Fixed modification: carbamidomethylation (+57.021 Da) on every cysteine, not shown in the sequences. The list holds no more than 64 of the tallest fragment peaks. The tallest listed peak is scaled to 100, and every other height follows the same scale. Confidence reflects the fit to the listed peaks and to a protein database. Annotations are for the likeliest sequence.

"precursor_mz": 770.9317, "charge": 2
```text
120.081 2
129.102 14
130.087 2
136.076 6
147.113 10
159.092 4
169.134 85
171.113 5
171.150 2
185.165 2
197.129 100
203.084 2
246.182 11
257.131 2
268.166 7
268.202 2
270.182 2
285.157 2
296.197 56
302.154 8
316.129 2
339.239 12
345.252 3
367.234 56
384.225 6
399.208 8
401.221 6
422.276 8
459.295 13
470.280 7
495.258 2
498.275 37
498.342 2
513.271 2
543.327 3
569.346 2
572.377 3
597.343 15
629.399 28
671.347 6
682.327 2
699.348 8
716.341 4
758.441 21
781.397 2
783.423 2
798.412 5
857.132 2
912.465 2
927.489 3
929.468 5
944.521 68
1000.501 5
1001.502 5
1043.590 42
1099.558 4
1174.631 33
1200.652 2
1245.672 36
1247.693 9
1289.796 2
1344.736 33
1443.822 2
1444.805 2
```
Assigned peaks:
129.102	y1-H2O
130.087	y1-NH3
147.113	y1
159.092	Imm-W
169.134	a2
171.113	int. VA
197.129	b2
203.084	int. AM
246.182	y2
268.202	a3
270.182	int. VVA
285.157	int. GLN
296.197	b3
302.154	int. VAM
316.129	int. WE
339.239	a4
345.252	y3
367.234	b4
384.225	int. GLNV
401.221	int. VVAM
459.295	y4
470.280	a5
498.275	b5
569.346	a6
572.377	y5
597.343	b6
629.399	y6
758.441	y7
783.423	b7
912.465	b8
927.489	y8-NH3
944.521	y8
1043.590	y9
1174.631	y10
1245.672	y11
1344.736	y12
Peptide candidates:
#1 PVVAMVWEGLNVVK | 0.99
PTMs: none
Share of listed intensity explained: 87%
Cleavages seen: 12 of 13

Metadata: Derived from Homo sapiens. The fragments were produced by HCD.